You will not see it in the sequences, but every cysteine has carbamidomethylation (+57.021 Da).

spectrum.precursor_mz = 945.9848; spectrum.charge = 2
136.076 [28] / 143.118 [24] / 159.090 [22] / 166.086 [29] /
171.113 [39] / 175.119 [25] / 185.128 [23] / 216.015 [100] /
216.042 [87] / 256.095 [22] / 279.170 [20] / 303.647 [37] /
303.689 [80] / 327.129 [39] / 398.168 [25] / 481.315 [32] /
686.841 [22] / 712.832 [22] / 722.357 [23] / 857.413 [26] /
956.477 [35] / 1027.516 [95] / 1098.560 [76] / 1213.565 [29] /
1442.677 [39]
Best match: KPAALNM[+15.9949]DVAADGTALGLF
Confidence: 0.99
Mods: oxidation on M7
Molecular formula: C83H135N21O27S
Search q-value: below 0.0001
From protein: Formate--tetrahydrofolate ligase (fhs, Q59925)
Location: 538-556
Organism: Streptococcus mutans
Precursor neutral mass: 1889.955 Da
Interpreted peaks:
136.076 [28] (unassigned) / 143.118 [24] (VA-CO internal) / 159.090 [22] (unassigned) / 166.086 [29] (y1+) /
171.113 [39] (VA internal) / 175.119 [25] (unassigned) / 185.128 [23] (AL internal) / 216.015 [100] (unassigned) /
216.042 [87] (unassigned) / 256.095 [22] (unassigned) / 279.170 [20] (y2+) / 303.647 [37] (unassigned) /
303.689 [80] (unassigned) / 327.129 [39] (unassigned) / 398.168 [25] (unassigned) / 481.315 [32] (b5+) /
686.841 [22] (unassigned) / 712.832 [22] (b15-H2O++) / 722.357 [23] (unassigned) / 857.413 [26] (b8+) /
956.477 [35] (b9+) / 1027.516 [95] (b10+) / 1098.560 [76] (b11+) / 1213.565 [29] (b12+) /
1442.677 [39] (b15+)

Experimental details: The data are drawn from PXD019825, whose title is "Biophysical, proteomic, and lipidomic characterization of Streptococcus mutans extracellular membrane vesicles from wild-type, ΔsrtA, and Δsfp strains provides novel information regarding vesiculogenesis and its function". Sample from Streptococcus mutans serotype C. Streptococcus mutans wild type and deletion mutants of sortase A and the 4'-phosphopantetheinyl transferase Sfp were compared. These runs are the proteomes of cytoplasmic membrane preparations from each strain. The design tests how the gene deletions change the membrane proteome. Sample conditions: material: cytoplasmic membrane; medium: Terleckyj defined medium; genotype: wild type. Cleavage enzyme: trypsin. Run on Q Exactive HF.